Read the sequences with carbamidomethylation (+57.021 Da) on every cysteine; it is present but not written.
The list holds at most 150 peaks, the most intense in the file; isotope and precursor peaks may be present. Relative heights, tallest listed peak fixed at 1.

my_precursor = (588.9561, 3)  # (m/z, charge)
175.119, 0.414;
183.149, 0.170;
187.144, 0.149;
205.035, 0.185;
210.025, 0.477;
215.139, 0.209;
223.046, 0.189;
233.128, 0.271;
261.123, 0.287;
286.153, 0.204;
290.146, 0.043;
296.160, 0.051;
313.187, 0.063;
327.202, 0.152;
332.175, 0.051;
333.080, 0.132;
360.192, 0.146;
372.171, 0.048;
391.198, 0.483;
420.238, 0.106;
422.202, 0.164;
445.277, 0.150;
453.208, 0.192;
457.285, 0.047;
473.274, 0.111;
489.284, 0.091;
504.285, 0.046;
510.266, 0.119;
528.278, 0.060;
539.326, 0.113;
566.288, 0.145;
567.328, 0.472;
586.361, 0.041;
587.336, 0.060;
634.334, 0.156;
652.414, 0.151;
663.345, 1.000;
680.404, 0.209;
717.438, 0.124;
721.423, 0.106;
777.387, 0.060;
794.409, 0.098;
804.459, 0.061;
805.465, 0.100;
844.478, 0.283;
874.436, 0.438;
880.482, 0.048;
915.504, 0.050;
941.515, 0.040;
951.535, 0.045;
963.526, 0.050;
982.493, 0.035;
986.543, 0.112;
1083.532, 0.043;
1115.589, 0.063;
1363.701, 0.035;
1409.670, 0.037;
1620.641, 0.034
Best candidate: QLASGAFTDPNPLYDR
Estimated probability: 0.99
Next best: none close
Modifications: none
Chemical formula: C78H117N21O26
Theoretical neutral mass: 1763.8479 Da
Mass error: -0.8 ppm
Matched intensity: 29%
Backbone bonds with an ion: 9 of 15
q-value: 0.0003
Peak assignments:
- y1, 175.119
- y2, 290.146
- b3-NH3, 296.160
- b3, 313.187
- y5++, 332.175
- y3, 453.208
- b6-H2O, 510.266
- b6, 528.278
- y4, 566.288
- y5, 663.345
- y6, 777.387
- y7, 874.436

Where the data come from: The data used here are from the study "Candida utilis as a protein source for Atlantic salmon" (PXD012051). The biological source of the sample is Salmo salar. Sample details: material: blood plasma. The proteins had been digested by trypsin. The instrument was Q Exactive.